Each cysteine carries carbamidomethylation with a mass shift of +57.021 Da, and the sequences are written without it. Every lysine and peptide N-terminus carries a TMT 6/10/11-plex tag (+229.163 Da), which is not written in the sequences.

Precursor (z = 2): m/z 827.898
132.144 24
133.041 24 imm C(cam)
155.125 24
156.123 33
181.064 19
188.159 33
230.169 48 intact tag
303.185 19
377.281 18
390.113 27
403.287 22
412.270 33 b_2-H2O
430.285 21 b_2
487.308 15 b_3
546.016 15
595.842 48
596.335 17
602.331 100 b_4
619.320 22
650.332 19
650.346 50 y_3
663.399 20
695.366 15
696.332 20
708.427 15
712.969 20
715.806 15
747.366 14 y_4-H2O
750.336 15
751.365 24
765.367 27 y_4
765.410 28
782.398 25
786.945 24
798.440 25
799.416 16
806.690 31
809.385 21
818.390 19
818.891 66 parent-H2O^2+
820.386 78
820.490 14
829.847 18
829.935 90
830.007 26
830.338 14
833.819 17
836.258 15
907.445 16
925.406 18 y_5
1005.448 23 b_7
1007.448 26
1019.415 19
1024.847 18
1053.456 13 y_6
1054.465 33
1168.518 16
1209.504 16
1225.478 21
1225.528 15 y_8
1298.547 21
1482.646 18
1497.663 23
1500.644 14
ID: SLGDQCDNCK 0.99
Mods: only the fixed ones
Calculated monoisotopic mass: 1653.7856 Da
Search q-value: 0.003
Neutral mass: 1653.781 Da
Peptide ends: one end was not made by the enzyme

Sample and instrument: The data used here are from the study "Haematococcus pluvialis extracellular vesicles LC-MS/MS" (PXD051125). The study profiles the proteins of extracellular vesicles isolated from the culture medium of the microalga Haematococcus pluvialis at three growth stages (green vegetative motile, green nonmotile, red nonmotile cyst), grown under high light and sodium acetate stress. Two biological replicates per stage were TMT-labelled, pooled, and fractionated by HPLC before LC-MS/MS. Cleaved with trypsin.